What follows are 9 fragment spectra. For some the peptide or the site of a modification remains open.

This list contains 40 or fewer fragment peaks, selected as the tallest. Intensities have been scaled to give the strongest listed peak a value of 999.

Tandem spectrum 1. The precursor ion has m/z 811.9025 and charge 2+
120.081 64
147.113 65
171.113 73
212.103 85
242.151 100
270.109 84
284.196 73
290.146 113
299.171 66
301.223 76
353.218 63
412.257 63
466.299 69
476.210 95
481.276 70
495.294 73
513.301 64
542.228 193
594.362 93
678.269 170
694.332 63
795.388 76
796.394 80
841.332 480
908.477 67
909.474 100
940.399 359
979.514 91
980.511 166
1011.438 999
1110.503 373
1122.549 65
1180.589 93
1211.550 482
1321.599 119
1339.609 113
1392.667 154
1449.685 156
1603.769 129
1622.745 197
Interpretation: LGIQTVAVYSDADRD
Assignment confidence: high
Not ruled out: none found
Precursor mass error: -2.7 ppm
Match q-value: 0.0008
Order not shown by the fragments: L1-G2, S10-D11, A12-D13, R14-D15
Annotation: 1011.438 is y9; 1211.550 is y11; 841.332 is y7; 1110.503 is y10; 940.399 is y8; 678.269 is y6; 1321.599 is y12-H2O; 1339.609 is y12; 290.146 is y2; 242.151 is int IQ; 476.210 is y4; 594.362 is b6-H2O; 284.196 is b3; 171.113 is b2; 495.294 is b5-H2O; 299.171 is int GIQ; 513.301 is b5; 412.257 is b4

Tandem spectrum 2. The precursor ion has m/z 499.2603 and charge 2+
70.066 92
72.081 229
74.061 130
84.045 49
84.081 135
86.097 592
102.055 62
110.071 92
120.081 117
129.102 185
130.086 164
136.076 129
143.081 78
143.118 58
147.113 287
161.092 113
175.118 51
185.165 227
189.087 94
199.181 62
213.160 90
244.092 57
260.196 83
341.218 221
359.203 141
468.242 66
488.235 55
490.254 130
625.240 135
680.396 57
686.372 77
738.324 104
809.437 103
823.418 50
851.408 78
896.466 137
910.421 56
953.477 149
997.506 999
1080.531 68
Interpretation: TSEAVDILK + a sodium ion in place of a proton (+21.982 Da) (site open)
Assignment confidence: fairly high
Not ruled out: none found
Annotation: 86.097 is imm. L/I; 147.113 is y1; 72.081 is imm. V; 129.102 is y1-H2O; 130.086 is y1-NH3; 896.466 is y8; 625.240 is b6; 84.081 is imm. K-NH3; 74.061 is a1; 490.254 is p-H2O++; 161.092 is a2; 738.324 is b7; 809.437 is y7; 189.087 is b2; 260.196 is y2; 851.408 is b8; 102.055 is imm. E; 680.396 is y6; 488.235 is b5; 823.418 is a8; 84.045 is imm. E-H2O

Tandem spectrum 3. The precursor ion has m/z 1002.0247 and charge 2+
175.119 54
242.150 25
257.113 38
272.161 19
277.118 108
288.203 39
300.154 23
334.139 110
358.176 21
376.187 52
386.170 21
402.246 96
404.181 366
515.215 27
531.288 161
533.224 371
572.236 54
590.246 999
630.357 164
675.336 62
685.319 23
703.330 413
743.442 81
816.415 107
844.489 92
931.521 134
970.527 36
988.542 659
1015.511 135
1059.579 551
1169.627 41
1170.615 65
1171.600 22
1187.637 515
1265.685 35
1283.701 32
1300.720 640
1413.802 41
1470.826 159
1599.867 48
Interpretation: [Formyl]-DLFEGILQAGSTIVENLR
Assignment confidence: fairly high
Not ruled out: none found
Precursor mass error: -1.1 ppm
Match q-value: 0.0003
Order not shown by the fragments: D1-L2
Annotation: 590.246 is b5; 988.542 is y9; 1300.720 is y12; 1059.579 is y10; 1187.637 is y11; 703.330 is b6; 533.224 is b4; 404.181 is b3; 630.357 is y5; 531.288 is y4; 1470.826 is y14; 1015.511 is b9; 931.521 is y8; 334.139 is int FEG; 277.118 is int FE; 816.415 is b7; 402.246 is y3; 844.489 is y7; 743.442 is y6; 1170.615 is y11-NH3; 675.336 is a6; 572.236 is b5-H2O; 175.119 is y1; 376.187 is a3; 1599.867 is y15; 1413.802 is y13; 1169.627 is y11-H2O; 288.203 is y2; 257.113 is b2; 970.527 is y9-H2O; 1283.701 is y12-NH3; 515.215 is b4-H2O; 242.150 is int LQ; 300.154 is int EGI; 685.319 is b6-H2O; 386.170 is b3-H2O

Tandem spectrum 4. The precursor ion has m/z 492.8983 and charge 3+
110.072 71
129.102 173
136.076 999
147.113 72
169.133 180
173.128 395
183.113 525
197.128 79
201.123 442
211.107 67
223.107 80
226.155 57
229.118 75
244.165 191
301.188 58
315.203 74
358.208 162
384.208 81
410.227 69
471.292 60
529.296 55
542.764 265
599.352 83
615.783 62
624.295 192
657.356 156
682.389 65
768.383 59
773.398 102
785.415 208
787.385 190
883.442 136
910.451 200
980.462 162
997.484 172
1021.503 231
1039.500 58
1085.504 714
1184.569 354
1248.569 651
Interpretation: EVYSS[Formyl]HM[Oxidation]QLGGPK
Assignment confidence: low
Not ruled out: EVYS[Formyl]SHM[Oxidation]QLGGPK (very low)
Localization is not certain.
Annotation for the first candidate: 136.076 is imm. Y; 1085.504 is y10; 1248.569 is y11; 201.123 is a2; 1184.569 is y11-CH4SO; 1021.503 is y10-CH4SO; 244.165 is y2; 129.102 is y1-H2O; 358.208 is y4; 980.462 is y9-H2O; 883.442 is y8; 599.352 is y6; 229.118 is b2; 147.113 is y1; 110.072 is imm. H; 211.107 is b2-H2O; 682.389 is y7-CH4SO; 615.783 is y11-H2O++; 471.292 is y5; 301.188 is y3; 226.155 is y2-H2O

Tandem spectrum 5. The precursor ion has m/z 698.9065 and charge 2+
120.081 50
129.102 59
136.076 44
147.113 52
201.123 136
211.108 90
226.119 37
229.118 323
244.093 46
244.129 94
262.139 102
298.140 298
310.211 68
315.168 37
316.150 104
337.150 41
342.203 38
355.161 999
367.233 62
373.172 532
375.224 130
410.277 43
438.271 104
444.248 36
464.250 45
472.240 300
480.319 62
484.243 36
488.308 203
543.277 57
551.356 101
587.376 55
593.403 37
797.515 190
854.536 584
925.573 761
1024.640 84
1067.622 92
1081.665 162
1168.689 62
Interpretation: [Formyl]-TVSGVAGPLVILDK
Assignment confidence: fairly high
Not ruled out: none found
Precursor mass error: +0.8 ppm
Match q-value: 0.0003
Order not shown by the fragments: T1-V2, P8-L9
Annotation: 355.161 is b4-H2O; 925.573 is y9; 854.536 is y8; 373.172 is b4; 229.118 is b2; 472.240 is b5; 298.140 is b3-H2O; 488.308 is y4; 797.515 is y7; 1081.665 is y11; 201.123 is a2; 375.224 is y3; 316.150 is b3; 262.139 is y2; 244.129 is y2-H2O; 211.108 is b2-H2O; 1024.640 is y10; 310.211 is int PLV; 1168.689 is y12; 367.233 is int GPLV; 129.102 is y1-H2O; 543.277 is b6; 587.376 is y5; 147.113 is y1; 342.203 is int ILD; 315.168 is int SGVA; 226.119 is int AGP; 444.248 is a5

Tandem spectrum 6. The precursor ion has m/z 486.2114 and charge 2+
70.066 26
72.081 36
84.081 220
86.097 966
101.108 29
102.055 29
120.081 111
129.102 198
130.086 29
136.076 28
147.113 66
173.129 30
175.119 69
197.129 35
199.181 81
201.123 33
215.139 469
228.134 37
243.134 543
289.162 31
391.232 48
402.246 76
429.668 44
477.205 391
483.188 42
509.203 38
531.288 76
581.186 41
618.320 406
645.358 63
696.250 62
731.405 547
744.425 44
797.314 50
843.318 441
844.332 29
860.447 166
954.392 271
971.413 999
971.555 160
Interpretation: INAEDPFK plus a calcium ion in place of two protons (+37.947 Da), site not determined
Assignment confidence: very low
Not ruled out: none found
Annotation: 971.413 is p; 86.097 is imm. L/I; 477.205 is p-H2O++; 84.081 is imm. K-NH3; 129.102 is y1-H2O; 120.081 is imm. F; 147.113 is y1; 391.232 is y3; 429.668 is y7++; 581.186 is b5; 228.134 is b2; 101.108 is imm. K; 102.055 is imm. E; 130.086 is y1-NH3; 70.066 is imm. P

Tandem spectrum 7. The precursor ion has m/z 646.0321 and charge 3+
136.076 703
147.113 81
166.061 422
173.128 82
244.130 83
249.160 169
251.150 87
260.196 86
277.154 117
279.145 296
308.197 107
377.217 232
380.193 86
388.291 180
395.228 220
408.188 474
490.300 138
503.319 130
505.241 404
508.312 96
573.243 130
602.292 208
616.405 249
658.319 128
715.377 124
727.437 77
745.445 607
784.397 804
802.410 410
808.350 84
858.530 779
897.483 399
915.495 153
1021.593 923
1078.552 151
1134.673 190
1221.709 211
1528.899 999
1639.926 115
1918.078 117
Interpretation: [Formyl]-HLEPPLSIYLELDKLK
Assignment confidence: fairly high
Not ruled out: none found
Precursor mass error: +1.4 ppm
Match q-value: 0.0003
Order not shown by the fragments: none
Annotation: 1528.899 is y13; 1021.593 is y8; 784.397 is b7-H2O; 858.530 is y7; 136.076 is imm. Y; 745.445 is y6; 408.188 is b3; 166.061 is b1; 802.410 is b7; 505.241 is b4; 897.483 is b8-H2O; 279.145 is b2; 616.405 is y5; 395.228 is int PPLS; 1221.709 is y10; 602.292 is b5; 1134.673 is y9; 388.291 is y3; 249.160 is int IY-CO; 915.495 is b8; 1078.552 is b9; 503.319 is y4; 715.377 is b6; 277.154 is int IY; 1639.926 is y14-H2O; 308.197 is int PPL; 508.312 is int PPLSI; 251.150 is a2; 380.193 is a3; 260.196 is y2; 244.130 is int DK; 147.113 is y1; 727.437 is y6-H2O

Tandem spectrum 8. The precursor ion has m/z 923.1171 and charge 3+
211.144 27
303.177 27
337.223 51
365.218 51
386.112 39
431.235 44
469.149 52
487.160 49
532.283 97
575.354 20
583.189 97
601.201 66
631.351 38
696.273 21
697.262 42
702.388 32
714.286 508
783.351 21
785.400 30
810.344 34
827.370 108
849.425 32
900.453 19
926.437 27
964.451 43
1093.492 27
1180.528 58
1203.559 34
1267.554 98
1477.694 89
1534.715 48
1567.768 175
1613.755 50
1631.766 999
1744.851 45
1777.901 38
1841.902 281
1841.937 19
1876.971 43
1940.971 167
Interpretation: C[Pyro-carbamidomethyl]ANGTNLLVPLPGPISSEDM[Oxidation]AVTGAGAR
Assignment confidence: medium
Not ruled out: none found
Annotation: 1631.766 is y17; 714.286 is b7; 1841.902 is y19; 1567.768 is y17-CH4SO; 1940.971 is y20; 827.370 is b8; 1267.554 is y13; 532.283 is y6; 583.189 is b6-H2O; 1477.694 is y15; 601.201 is b6; 1180.528 is y12; 469.149 is b5-H2O; 365.218 is int PLPG; 1613.755 is y17-H2O; 487.160 is b5; 1534.715 is y16; 1744.851 is y18; 431.235 is y5; 1876.971 is y20-CH4SO; 964.451 is y10; 697.262 is b7-NH3; 386.112 is b4; 631.351 is y7; 1777.901 is y19-CH4SO; 810.344 is b8-NH3; 1203.559 is y13-CH4SO; 702.388 is y8; 849.425 is y9; 1093.492 is y11; 303.177 is y3; 211.144 is int PL; 926.437 is b9; 696.273 is b7-H2O; 575.354 is int PLPGPI; 900.453 is y10-CH4SO

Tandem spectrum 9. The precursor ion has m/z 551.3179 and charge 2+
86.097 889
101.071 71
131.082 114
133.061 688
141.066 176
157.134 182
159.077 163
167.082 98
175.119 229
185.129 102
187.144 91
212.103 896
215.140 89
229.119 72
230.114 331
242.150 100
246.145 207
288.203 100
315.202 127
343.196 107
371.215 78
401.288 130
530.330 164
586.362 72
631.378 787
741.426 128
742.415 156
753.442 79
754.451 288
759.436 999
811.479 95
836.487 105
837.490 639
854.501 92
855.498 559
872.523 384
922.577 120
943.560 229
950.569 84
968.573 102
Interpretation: GTALQTELIR
Assignment confidence: high
Not ruled out: none found
Precursor mass error: +2.1 ppm
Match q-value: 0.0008
Order not shown by the fragments: G1-T2
Annotation: 759.436 is y6; 212.103 is b3-H2O; 86.097 is imm. L/I; 631.378 is y5; 855.498 is y7-NH3; 872.523 is y7; 230.114 is b3; 943.560 is y8; 175.119 is y1; 157.134 is int AL-CO; 141.066 is b2-H2O; 530.330 is y4; 159.077 is b2; 742.415 is y6-NH3; 401.288 is y3; 741.426 is y6-H2O; 315.202 is a4; 131.082 is a2; 343.196 is b4; 185.129 is int AL; 242.150 is int LQ; 288.203 is y2; 371.215 is y6-H2O++; 101.071 is imm. Q

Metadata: The sample under study is from Arabidopsis thaliana. The enzyme used for digestion was trypsin. Mass spectrometer: Q Exactive HF. Where isotope peaks gave a fragment's charge, it was converted to its singly charged m/z.